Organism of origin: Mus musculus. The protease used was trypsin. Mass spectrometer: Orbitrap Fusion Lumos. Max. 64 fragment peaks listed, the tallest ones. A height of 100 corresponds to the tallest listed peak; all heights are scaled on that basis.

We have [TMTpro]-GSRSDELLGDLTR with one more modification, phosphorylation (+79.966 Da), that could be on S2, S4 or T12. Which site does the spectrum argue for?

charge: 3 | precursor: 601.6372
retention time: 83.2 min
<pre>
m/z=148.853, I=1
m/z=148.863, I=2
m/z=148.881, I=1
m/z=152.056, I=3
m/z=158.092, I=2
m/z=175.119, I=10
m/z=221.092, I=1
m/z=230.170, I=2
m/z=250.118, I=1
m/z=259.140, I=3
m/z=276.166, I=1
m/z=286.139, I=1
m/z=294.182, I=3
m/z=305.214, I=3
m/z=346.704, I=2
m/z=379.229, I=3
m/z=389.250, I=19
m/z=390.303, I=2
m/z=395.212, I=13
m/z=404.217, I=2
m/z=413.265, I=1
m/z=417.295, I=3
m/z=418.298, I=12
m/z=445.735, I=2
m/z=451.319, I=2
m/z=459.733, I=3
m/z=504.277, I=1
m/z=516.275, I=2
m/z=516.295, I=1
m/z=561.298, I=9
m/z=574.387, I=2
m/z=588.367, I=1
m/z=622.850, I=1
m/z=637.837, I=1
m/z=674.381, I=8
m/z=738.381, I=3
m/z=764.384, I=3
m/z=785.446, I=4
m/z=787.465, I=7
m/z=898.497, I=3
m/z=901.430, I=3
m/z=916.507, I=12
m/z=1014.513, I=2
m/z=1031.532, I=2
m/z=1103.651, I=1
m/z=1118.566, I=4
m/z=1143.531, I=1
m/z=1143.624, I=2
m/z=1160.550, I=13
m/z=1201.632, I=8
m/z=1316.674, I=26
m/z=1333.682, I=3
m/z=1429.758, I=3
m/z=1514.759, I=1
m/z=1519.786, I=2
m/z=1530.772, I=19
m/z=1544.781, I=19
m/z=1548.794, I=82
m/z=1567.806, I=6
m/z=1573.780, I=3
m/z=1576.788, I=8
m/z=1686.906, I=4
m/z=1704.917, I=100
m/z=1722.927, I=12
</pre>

Placement on S2 fits y11++ at 637.837 and y10 at 1118.566; placement on S4 does not. y3 at 389.250, y5 at 561.298 and y8 at 916.507: consistent with S2, not with T12. The peptide is [TMTpro]-GS[Phospho]RSDELLGDLTR; the site is S2.

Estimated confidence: firm
Annotated peaks: b10-H3PO4 at 1316.674 | y3 at 389.250 | b5-H3PO4++ at 395.212 | y8 at 916.507 | y1 at 175.119 | y5 at 561.298 | y6 at 674.381 | y7 at 787.465 | y10 at 1118.566 | b6-H3PO4++ at 459.733 | b11-H3PO4 at 1429.758 | y2-NH3 at 259.140 | b3-H3PO4++ at 294.182 | whole tag at 305.214 | y8-H2O at 898.497 | y9 at 1031.532 | y1-NH3 at 158.092 | y9++ at 516.275 | y9-NH3 at 1014.513 | y2 at 276.166 | LGD internal at 286.139 | y11++ at 637.837 | y4 at 504.277